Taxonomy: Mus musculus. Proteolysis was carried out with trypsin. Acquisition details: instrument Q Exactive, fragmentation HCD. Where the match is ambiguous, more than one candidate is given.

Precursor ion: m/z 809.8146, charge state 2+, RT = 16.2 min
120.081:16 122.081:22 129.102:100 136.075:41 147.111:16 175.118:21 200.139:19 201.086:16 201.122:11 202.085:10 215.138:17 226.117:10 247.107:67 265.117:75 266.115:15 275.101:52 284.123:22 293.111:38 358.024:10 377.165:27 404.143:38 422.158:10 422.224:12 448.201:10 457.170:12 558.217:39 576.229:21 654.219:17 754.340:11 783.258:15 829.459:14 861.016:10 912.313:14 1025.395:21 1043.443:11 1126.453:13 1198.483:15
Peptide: EYEATLEECCAKDD, 99%
Formula: C65H99N15O29S2; Monoisotopic mass: 1617.6175 Da; Mass error: -1.7 ppm; Bond coverage: 9 of 13; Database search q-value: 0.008; Protein: Albumin (ALB, P02769); Residues: 375-388; Organism: Bos taurus; Cleavage: one end was not made by the enzyme
Ion assignments:
136.075 imm. Y
200.139 AK internal
201.086 EA internal
215.138 TL internal
265.117 a2
275.101 b2-H2O
293.111 b2
377.165 y3
404.143 b3-H2O
422.158 b3
448.201 y4
576.229 b5-H2O
654.219 y6
783.258 y7
912.313 y8
1025.395 y9
1126.453 y10